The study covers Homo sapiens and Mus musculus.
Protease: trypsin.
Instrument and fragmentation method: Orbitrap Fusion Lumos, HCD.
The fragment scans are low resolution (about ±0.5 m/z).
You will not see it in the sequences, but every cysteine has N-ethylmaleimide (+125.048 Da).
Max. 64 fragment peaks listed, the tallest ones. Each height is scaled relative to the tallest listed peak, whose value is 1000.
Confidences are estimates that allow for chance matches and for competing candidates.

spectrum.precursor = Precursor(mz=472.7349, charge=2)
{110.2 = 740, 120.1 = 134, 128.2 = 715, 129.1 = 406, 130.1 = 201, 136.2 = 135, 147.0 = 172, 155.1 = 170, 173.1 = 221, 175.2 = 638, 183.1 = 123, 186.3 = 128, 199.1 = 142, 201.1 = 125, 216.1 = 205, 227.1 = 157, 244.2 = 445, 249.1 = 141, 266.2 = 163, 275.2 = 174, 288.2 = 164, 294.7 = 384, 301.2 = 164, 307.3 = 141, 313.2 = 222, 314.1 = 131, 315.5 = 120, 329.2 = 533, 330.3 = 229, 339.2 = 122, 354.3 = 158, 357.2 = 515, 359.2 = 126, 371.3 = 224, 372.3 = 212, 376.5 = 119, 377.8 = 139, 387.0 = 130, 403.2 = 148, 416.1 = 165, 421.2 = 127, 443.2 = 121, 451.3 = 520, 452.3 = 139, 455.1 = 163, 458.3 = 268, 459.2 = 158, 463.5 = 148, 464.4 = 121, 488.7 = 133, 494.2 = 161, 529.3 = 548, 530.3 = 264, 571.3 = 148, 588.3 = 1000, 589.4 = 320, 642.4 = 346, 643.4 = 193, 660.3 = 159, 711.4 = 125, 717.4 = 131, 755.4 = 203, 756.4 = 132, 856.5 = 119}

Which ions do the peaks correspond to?
y1 175.2; y3 451.3; y4 588.3; y4 2+ 294.7; b2 244.2; b3 357.2; b4 494.2; y4-NH3 571.3; b2-NH3 227.1; b3-H2O 339.2; a3 329.2; imm(H) 110.2; y3 iso1 452.3; y4 iso1 589.4

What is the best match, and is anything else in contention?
{"KDLHM[Oxidation]ER": "90%"}

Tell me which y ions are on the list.
y1, y3 and y4.

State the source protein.
GTP-binding protein Rheb (RHEB, Q15382, Homo sapiens), residues 121 to 127 (not unique: other genes encoding it, 1).